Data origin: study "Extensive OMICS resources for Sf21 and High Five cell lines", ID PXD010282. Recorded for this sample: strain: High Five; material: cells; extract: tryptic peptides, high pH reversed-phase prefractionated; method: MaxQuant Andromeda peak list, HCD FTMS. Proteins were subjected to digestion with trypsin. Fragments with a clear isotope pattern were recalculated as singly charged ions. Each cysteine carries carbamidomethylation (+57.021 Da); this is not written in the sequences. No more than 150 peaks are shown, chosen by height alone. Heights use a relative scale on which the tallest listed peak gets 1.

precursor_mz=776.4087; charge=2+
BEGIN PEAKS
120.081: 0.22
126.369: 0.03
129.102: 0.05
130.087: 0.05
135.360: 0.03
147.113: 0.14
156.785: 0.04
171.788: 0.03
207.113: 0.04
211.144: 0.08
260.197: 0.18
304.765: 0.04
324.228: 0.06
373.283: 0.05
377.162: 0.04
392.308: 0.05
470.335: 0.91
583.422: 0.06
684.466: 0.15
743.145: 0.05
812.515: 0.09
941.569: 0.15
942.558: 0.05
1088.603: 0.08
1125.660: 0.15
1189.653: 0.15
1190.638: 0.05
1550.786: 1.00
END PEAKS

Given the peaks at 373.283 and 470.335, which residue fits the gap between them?
Gap: 97.052 | Match: proline (P) | Residue mass: 97.053

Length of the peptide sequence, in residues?
13 residues.

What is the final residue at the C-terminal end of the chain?
Lysine, i.e. K.

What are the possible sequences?
FSQTM(+15.99)EQTLPLLK (confident)

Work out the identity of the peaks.
- imm. F, 120.081
- y1-H2O, 129.102
- y1-NH3, 130.087
- y1, 147.113
- a2, 207.113
- internal-LP, 211.144
- y2, 260.197
- internal-LPL, 324.228
- y3, 373.283
- y4, 470.335
- y5, 583.422
- y6, 684.466
- y8, 941.569
- y9, 1088.603
- y10-CH4SO, 1125.660
- y10, 1189.653

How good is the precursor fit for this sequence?
The theoretical m/z is 776.4080, which gives an error of +0.9 ppm.

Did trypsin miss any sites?
No missed sites.

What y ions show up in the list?
y1, y2, y3, y4, y5, y6, y8, y9 and y10.

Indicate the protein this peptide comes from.
Egalitarian protein homolog (LOC118275159, A0A2H1W5M0, Spodoptera frugiperda), residues 755 to 767 (other genes whose proteins hold it: 2).